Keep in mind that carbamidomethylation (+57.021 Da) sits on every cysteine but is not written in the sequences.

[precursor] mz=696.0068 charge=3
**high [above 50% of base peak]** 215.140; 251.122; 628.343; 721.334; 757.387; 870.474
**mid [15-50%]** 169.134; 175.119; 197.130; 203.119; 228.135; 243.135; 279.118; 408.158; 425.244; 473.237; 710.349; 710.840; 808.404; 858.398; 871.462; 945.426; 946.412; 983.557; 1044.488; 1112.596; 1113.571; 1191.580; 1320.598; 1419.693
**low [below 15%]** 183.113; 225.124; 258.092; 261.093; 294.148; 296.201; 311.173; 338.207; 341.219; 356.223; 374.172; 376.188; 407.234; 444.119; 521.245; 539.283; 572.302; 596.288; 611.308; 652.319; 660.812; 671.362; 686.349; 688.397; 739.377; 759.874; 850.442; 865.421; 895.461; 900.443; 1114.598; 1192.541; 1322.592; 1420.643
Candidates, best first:
1) GAVLVCAWAEEGADALGPDGK (90%)
Molecular formula: C90H140N24O31S
Explained intensity: 5%
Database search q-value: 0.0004
Neutral mass: 2084.999 Da
Peak labels:
228.14 b3
341.22 b4
473.24 y5
671.36 b7
900.44 y10
Looks chimeric with: FMELLEPLNER [z=2] - y1 175.12, b2 279.12, b3 408.16, b4 521.25, y5 628.34, y6 757.39, y7 870.47, y8 983.56, y9 1112.60

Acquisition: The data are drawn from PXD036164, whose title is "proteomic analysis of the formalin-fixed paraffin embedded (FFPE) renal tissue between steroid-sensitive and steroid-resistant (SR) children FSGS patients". Source organism: Homo sapiens. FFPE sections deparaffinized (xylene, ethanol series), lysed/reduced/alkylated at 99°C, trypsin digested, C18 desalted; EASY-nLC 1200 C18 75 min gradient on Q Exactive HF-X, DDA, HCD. Proteolysis: trypsin. Fragmentation mode: HCD.